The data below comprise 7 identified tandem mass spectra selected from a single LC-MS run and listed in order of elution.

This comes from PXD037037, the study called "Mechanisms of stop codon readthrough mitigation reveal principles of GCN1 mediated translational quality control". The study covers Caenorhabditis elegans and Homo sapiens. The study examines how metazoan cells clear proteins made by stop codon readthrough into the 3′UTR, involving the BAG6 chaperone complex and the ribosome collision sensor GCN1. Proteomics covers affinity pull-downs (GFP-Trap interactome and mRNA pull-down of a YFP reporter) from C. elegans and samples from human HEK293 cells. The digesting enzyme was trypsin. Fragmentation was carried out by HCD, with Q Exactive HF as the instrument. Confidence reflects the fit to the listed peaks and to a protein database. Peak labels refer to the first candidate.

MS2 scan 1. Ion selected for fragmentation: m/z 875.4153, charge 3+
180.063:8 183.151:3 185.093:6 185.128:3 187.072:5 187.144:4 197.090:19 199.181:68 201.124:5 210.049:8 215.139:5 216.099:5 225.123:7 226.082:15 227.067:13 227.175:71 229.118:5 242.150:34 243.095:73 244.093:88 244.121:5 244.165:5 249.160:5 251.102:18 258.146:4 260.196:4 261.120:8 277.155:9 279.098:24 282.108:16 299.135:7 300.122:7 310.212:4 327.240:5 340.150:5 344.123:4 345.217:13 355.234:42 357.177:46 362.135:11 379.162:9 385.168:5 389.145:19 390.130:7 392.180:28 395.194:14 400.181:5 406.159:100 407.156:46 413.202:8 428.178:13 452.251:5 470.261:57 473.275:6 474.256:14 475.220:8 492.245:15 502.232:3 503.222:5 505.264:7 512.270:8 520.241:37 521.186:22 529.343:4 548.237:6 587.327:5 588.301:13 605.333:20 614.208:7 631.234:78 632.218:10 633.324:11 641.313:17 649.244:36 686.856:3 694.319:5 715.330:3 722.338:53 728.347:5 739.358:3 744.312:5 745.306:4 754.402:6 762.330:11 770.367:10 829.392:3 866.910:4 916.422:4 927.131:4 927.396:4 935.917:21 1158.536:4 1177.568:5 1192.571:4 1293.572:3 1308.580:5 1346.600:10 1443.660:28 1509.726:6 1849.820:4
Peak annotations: 185.093 a2, 244.121 y5-NH3^2+, 282.108 b3-H2O, 300.122 b3, 395.194 b4-H2O, 413.202 b4, 512.270 b5, 641.313 b6, 722.338 y14^2+, 728.347 y7, 754.402 b7, 829.392 y8, 916.422 y9, 927.396 y18-NH3^2+, 935.917 y18^2+, 1346.600 y13, 1443.660 y14
Possible identities:
1) DPSLVEIPSNEPPMTTSTHSQGGSR [90%]
PTMs: none
Chemical formula: C108H174N32O42S
Bond coverage: 10 of 24
Organism: Caenorhabditis elegans

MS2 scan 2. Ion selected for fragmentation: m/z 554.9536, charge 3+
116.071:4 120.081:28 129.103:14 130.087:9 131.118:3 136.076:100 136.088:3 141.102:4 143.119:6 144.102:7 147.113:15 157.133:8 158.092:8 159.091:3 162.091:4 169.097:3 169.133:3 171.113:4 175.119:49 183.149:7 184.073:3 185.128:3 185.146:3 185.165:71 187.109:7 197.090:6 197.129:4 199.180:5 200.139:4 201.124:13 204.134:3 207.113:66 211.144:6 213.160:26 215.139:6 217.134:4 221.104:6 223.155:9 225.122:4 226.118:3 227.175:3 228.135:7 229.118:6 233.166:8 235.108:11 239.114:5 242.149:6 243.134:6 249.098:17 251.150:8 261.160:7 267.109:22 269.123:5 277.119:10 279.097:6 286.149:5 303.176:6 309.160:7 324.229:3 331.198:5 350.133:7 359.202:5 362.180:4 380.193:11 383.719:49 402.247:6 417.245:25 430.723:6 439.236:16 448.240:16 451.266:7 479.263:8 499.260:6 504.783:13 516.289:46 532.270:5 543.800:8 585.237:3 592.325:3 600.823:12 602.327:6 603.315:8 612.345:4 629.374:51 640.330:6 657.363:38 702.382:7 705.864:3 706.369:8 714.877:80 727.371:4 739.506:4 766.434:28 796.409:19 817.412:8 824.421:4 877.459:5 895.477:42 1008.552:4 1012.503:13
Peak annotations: 136.076 imm. Y, 158.092 y1-NH3, 175.119 y1, 207.113 a2, 235.108 b2, 286.149 y2-H2O, 350.133 b3, 417.245 y3, 499.260 internal NLRD, 532.270 y4, 543.800 y9^2+, 600.823 y10^2+, 603.315 y5, 657.363 y11^2+, 702.382 y6, 705.864 y12-H2O^2+, 706.369 y12-NH3^2+, 714.877 y12^2+, 796.409 y13^2+, 817.412 y7
Possible identities:
1) AYDLNLRDVADLER [99%]
PTMs: none
Chemical formula: C71H115N21O25
Bond coverage: 11 of 13
Organism: Caenorhabditis elegans

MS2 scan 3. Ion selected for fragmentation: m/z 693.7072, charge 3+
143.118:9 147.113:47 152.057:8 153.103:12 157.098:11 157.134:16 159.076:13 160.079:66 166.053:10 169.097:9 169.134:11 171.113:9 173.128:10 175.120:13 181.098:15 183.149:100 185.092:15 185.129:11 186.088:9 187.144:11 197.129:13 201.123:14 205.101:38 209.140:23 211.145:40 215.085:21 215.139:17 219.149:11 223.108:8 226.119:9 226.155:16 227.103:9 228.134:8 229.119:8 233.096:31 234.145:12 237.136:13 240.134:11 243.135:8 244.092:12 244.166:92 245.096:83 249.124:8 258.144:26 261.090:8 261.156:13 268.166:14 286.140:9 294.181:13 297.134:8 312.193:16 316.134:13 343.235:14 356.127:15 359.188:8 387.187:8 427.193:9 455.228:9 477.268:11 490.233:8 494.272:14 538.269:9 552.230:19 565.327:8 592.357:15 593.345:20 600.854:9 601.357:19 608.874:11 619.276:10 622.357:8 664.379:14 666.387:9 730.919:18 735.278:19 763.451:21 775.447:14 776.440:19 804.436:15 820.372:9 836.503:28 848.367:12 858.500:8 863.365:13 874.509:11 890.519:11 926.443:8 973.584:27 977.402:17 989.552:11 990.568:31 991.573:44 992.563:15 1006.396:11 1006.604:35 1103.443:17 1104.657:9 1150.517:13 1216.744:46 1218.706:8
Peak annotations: 147.113 y1, 205.101 a2, 215.085 b2-H2O, 226.155 y2-H2O, 228.134 internal GIG, 233.096 b2, 240.134 internal TGV-H2O, 244.166 y2, 258.144 internal TGV, 268.166 internal PLG, 286.140 internal GVE, 316.134 b3-H2O, 343.235 y3, 387.187 internal TGVE, 490.233 b5, 608.874 y12^2+, 619.276 b6, 666.387 y6, 730.919 y14^2+, 836.503 y8, 863.365 b8, 1006.604 y10, 1216.744 y12
Possible identities:
1) MTTGVEPM[Oxidation]PLGIGLSHVVPK [99%]
PTMs: oxidation on M8
Chemical formula: C92H155N23O27S2
Bond coverage: 10 of 19
Organism: Caenorhabditis elegans

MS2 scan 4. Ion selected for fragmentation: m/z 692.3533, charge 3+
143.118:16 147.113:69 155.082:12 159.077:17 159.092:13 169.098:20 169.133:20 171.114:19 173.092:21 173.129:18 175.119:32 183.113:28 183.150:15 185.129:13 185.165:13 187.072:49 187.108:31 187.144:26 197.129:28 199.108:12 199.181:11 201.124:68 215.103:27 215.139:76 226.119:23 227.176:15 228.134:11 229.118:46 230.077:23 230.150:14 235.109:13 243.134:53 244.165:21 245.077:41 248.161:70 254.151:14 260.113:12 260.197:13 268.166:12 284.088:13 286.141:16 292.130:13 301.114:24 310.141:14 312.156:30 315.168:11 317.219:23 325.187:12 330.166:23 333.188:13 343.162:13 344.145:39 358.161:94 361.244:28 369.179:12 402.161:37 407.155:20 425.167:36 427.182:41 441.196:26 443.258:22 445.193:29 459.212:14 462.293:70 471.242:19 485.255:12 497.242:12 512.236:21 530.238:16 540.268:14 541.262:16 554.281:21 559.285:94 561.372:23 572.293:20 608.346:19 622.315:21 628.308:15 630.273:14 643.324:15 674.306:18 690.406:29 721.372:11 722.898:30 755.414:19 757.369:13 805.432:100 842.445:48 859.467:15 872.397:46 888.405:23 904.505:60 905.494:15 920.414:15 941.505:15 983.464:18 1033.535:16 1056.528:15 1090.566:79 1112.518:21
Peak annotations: 147.113 y1, 215.139 a2, 230.150 y2-H2O, 243.134 b2, 248.161 y2, 286.141 internal DLG, 301.114 internal AND, 330.166 a3, 343.162 internal NDL, 344.145 internal EVD, 358.161 b3, 361.244 y3, 402.161 internal TAND, 445.193 internal DEVT, 459.212 internal EDIT, 462.293 y4, 471.242 b4, 554.281 b5-H2O, 572.293 b5, 643.324 b6, 690.406 y6, 757.369 b7, 805.432 y7, 872.397 b8, 904.505 y8, 1033.535 y9, 1090.566 y10
Possible identities:
1) IEDITANDLGEVDEVTITK [99%]
PTMs: none
Chemical formula: C88H147N21O36
Bond coverage: 16 of 18

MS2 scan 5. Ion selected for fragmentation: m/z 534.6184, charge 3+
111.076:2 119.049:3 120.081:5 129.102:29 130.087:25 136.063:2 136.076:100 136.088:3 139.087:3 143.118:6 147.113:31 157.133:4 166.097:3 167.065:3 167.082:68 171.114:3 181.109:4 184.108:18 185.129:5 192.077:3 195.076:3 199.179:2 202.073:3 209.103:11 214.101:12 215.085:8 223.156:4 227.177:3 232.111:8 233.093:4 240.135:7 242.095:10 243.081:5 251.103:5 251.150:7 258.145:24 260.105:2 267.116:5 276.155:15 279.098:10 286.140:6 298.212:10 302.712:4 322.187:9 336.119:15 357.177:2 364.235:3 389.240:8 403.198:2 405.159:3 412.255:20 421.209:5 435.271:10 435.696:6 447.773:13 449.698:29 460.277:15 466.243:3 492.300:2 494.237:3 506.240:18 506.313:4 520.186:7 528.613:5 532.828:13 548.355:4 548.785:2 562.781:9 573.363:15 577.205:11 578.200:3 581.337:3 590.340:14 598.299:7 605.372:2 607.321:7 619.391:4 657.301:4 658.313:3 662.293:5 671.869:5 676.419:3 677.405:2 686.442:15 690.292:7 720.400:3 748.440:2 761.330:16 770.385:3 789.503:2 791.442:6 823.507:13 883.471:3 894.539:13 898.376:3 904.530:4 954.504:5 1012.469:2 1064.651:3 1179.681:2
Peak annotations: 129.102 y1-H2O, 130.087 y1-NH3, 136.076 imm. Y, 143.118 internal GI-CO, 147.113 y1, 157.133 internal IA-CO, 171.114 internal GI, 181.109 internal AH-CO, 185.129 internal IA, 199.179 internal LI-CO, 209.103 internal AH, 223.156 internal HL-CO, 227.177 internal LI, 232.111 a2, 242.095 b2-H2O, 243.081 b2-NH3, 251.103 internal YD-CO, 251.150 internal HL, 258.145 y2-H2O, 260.105 b2, 276.155 y2, 279.098 internal YD, 286.140 internal DGI, 298.212 internal LIA, 322.187 internal IAH, 336.119 internal YDG, 357.177 internal DGIA, 364.235 internal HLI, 389.240 y3, 405.159 b3-H2O, 412.255 y7^2+, 435.271 internal IAHL, 447.773 y8^2+, 449.698 b8-H2O^2+, 460.277 y4, 506.240 b9-H2O^2+, 520.186 b4-H2O, 528.613 precursor-H2O^3+, 532.828 y10^2+, 562.781 b10-H2O^2+, 573.363 y5, 577.205 b5-H2O, 578.200 b5-NH3, 581.337 y11-H2O^2+, 590.340 y11^2+, 598.299 b11-H2O^2+, 671.869 y12^2+, 686.442 y6, 690.292 b6-H2O, 761.330 b7-H2O, 823.507 y7, 894.539 y8, 898.376 b8-H2O, 1012.469 b9-NH3, 1064.651 y10, 1179.681 y11
Possible identities:
1) QMYDGIAHLIALEK [99%]
PTMs: none
Chemical formula: C72H116N18O21S
Bond coverage: 11 of 13
Organism: Caenorhabditis elegans

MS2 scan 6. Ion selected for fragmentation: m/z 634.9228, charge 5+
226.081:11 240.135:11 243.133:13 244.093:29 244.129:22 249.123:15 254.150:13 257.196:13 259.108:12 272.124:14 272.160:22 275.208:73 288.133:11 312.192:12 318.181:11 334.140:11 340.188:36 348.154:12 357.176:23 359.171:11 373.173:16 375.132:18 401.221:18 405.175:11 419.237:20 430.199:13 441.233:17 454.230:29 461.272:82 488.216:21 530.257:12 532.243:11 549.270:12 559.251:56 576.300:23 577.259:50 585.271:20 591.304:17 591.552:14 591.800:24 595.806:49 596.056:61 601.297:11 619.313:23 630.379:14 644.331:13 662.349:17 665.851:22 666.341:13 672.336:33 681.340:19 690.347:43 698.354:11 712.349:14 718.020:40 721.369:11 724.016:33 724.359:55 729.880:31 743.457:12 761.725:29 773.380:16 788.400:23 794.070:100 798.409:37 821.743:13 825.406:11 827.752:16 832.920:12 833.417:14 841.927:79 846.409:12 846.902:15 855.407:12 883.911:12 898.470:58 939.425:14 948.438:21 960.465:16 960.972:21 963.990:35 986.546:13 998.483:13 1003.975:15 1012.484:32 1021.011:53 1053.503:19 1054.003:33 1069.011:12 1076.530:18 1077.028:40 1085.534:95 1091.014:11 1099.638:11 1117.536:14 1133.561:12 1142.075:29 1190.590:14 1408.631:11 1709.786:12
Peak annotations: 226.081 internal EN-H2O, 243.133 internal IE, 244.093 internal EN, 244.129 b3, 254.150 internal GLT-H2O, 257.196 y2-H2O, 272.124 internal AAE, 272.160 internal GLT, 275.208 y2, 312.192 internal LTP, 318.181 internal FGL, 334.140 internal EFG, 340.188 internal PIE, 348.154 internal AEF, 357.176 internal IEN, 373.173 b4, 375.132 internal ENM, 405.175 internal AEFG, 441.233 internal TPIE, 454.230 internal PIEN, 461.272 y4, 488.216 internal IENM, 549.270 a6, 559.251 b6-H2O, 576.300 y5, 577.259 b6, 585.271 internal PIENM, 662.349 a7, 665.851 y11^2+, 672.336 b7-H2O, 690.347 b7, 698.354 internal PIENML, 721.369 y12-NH3^2+, 729.880 y12^2+, 761.725 y19^3+, 773.380 b8-H2O, 794.070 y20^3+, 798.409 y13^2+, 827.752 y21^3+, 832.920 y14-H2O^2+, 833.417 y14-NH3^2+, 841.927 y14^2+, 898.470 y15^2+, 963.990 y16^2+, 1021.011 y17^2+, 1076.530 y18-H2O^2+, 1077.028 y18-NH3^2+, 1085.534 y18^2+, 1133.561 y19-NH3^2+, 1142.075 y19^2+, 1190.590 y20^2+
Possible identities:
1) TAAEFGLTPIENMLSHQLERNEIDGEKK [99%]
PTMs: none
Chemical formula: C136H220N38O47S
Bond coverage: 17 of 27
Organism: Caenorhabditis elegans

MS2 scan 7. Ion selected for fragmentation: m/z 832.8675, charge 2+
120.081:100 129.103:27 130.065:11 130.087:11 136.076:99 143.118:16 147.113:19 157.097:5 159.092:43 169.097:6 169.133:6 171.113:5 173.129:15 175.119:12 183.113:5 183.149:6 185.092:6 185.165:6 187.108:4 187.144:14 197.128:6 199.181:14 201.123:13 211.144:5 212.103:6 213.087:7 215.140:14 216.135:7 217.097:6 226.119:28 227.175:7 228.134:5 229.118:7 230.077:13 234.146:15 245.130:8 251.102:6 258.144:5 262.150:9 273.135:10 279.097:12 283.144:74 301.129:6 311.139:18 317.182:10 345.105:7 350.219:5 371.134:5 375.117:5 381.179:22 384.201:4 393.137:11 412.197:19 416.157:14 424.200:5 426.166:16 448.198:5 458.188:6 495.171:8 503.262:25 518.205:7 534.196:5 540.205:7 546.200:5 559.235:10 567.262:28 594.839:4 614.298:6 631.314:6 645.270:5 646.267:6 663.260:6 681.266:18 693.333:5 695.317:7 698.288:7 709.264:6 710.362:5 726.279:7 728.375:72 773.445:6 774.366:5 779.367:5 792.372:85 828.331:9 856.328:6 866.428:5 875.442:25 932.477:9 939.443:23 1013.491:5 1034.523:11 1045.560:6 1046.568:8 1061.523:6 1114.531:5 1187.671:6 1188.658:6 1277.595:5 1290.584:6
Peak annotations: 120.081 imm. F, 129.103 y1-H2O, 130.087 y1-NH3, 136.076 imm. Y, 147.113 y1, 159.092 imm. W, 216.135 y2-H2O, 226.119 internal PQ, 230.077 internal DN, 234.146 y2, 245.130 internal FP, 251.102 internal YD-CO, 273.135 internal NW-CO, 279.097 internal YD, 283.144 a2, 301.129 internal NW, 311.139 b2, 317.182 y3-CH4SO, 381.179 y3, 393.137 internal YDN, 412.197 internal PQW, 416.157 internal DNW, 426.166 b3, 448.198 internal NWF, 503.262 y4-CH4SO, 540.205 b4, 559.235 internal PQWM[Oxidation], 567.262 y4, 646.267 internal PQWM[Oxidation]S, 695.317 y5, 709.264 b5-NH3, 726.279 b5, 728.375 y6-CH4SO, 774.366 y6-H2O, 792.372 y6, 856.328 b6-NH3, 875.442 y7-CH4SO, 939.443 y7, 1061.523 y8-CH4SO, 1290.584 y10-CH4SO
Possible identities:
1) FYDNWFPQWM[Oxidation]SK [99%]
PTMs: oxidation on M10
Chemical formula: C81H101N17O20S
Bond coverage: 10 of 11
Organism: Caenorhabditis elegans